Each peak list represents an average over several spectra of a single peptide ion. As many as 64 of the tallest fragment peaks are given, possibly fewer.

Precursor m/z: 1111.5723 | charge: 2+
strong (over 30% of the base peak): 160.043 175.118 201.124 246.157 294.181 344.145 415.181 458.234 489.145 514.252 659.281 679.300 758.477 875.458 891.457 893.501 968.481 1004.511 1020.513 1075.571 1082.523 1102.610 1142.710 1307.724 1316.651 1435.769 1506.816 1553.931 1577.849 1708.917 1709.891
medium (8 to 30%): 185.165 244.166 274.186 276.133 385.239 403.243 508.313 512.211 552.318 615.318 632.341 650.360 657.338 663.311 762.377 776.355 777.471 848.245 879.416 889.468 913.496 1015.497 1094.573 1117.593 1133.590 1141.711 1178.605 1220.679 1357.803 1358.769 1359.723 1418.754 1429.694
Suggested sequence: DIDAVMAAQSDLVEVIYTLR
Assignment confidence: almost certain, 99%
Chemical formula: C97H160N24O33S
Monoisotopic mass: 2221.1300 Da
Bonds covered: 11 of 19
Species: Escherichia coli
Residues whose order the peaks leave open: D1-D3, D11-V13, E14-I16, Y17-L19
Annotated peaks: y1 = 175.118 | y4 = 552.318 | y7 = 893.501 | y10 = 1220.679 | y11 = 1307.724 | y12 = 1435.769 | y13 = 1506.816 | y14 = 1577.849 | y15 = 1708.917 | b3 = 344.145 | b4 = 415.181 | b5 = 514.252 | y12-17 = 1418.754 | a2 = 201.124

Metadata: Sample: Escherichia coli. Ions fragmented via HCD.